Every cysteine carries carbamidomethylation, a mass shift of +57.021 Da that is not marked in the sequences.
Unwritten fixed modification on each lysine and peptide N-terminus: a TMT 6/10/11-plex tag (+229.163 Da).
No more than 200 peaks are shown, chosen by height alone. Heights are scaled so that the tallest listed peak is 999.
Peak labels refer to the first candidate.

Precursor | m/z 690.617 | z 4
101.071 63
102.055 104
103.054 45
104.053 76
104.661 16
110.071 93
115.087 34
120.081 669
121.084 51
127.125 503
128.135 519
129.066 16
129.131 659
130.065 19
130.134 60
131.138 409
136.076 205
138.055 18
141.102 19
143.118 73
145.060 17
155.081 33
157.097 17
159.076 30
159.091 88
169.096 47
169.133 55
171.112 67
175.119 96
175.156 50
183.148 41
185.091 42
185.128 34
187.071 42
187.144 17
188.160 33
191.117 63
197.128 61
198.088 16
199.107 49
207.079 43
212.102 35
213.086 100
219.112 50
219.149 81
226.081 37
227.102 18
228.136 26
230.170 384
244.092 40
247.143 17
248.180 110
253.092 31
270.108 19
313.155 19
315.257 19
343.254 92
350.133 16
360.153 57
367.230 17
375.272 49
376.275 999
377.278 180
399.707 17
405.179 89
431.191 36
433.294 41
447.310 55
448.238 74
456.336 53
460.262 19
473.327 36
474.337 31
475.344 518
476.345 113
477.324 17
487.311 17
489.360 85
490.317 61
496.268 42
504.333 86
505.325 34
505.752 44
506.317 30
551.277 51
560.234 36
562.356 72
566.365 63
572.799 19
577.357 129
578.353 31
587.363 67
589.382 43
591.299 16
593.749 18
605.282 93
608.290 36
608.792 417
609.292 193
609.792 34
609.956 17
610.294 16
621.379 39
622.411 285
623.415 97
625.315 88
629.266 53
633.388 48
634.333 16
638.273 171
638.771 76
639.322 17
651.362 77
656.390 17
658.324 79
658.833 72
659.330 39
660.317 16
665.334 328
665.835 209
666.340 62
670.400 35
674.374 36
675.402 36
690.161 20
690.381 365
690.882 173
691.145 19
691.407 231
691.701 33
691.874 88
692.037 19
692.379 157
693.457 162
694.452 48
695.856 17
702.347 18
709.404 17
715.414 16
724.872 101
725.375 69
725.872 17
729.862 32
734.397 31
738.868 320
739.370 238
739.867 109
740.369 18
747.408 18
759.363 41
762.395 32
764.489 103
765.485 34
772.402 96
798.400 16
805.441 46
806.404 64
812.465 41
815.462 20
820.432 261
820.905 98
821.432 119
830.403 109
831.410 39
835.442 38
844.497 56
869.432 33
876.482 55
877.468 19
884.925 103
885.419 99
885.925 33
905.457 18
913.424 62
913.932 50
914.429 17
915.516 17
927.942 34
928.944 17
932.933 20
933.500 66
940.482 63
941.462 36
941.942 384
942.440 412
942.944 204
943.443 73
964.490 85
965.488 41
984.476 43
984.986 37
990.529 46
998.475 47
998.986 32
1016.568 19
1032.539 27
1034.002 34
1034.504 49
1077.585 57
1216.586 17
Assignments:
y1	376.275
y2	475.344
y3	622.411
y4	693.457
y5	764.489
y19^3+	798.400
b1	367.230
b2	496.268
b3	625.315
b3^2+	313.155
b5	835.442
b6	964.490
b7^2+	551.277
b8	1216.586
b8^2+	608.792
b9^2+	665.334
b10^2+	738.868
b12^2+	884.925
b13^2+	913.424
b14^2+	941.942
b15^2+	998.475
b16^2+	1034.002
b10-H2O^2+	729.862
b14-H2O^2+	932.933
GI-CO internal	143.118
EG-CO internal	159.076
GI internal	171.112
IA internal	185.128
EG internal	187.071
AF-CO internal	191.117
EP-CO internal	199.107
AF internal	219.112
FV-CO internal	219.149
EGG-H2O internal	226.081
EP internal	227.102
GGI internal	228.136
EGG internal	244.092
FV internal	247.143
HD internal	253.092
YEG internal	350.133
imm. E	102.055
imm. H	110.071
imm. F	120.081
imm. Y	136.076
cleaved tag	230.170
reporter ion	127.125
reporter ion	128.135
reporter ion	129.131
reporter ion	130.134
reporter ion	131.138
imm. F iso1	121.084
y1 iso1	377.278
y2 iso1	476.345
b8^2+ iso1	609.292
b8^2+ iso2	609.792
b8^2+ iso3	610.294
y3 iso1	623.415
b9^2+ iso1	665.835
b9^2+ iso2	666.340
b10^2+ iso1	739.370
b10^2+ iso2	739.867
b10^2+ iso3	740.369
y5 iso1	765.485
b12^2+ iso1	885.419
b12^2+ iso2	885.925
b13^2+ iso1	913.932
b13^2+ iso2	914.429
b14^2+ iso1	942.440
b14^2+ iso2	942.944
b14^2+ iso3	943.443
b6 iso1	965.488
b15^2+ iso1	998.986
b16^2+ iso1	1034.504
First choice: HEEPLEHDLFYEGGIAAFVK (confidence 0.99)
Modifications: only the fixed ones; Matched intensity: 61%; Backbone bonds with an ion: 17 of 19; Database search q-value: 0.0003; Observed mass: 2758.439 Da

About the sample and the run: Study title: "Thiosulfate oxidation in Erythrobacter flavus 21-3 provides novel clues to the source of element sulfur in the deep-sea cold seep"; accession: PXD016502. organism=Qipengyuania flava. Recorded for this sample: strain: 21-3; genome: CP032228; material: cells; genotype: wild type; medium: 2216E marine broth in artificial seawater. The digesting enzyme was trypsin. These are HCD spectra acquired on Q Exactive Plus.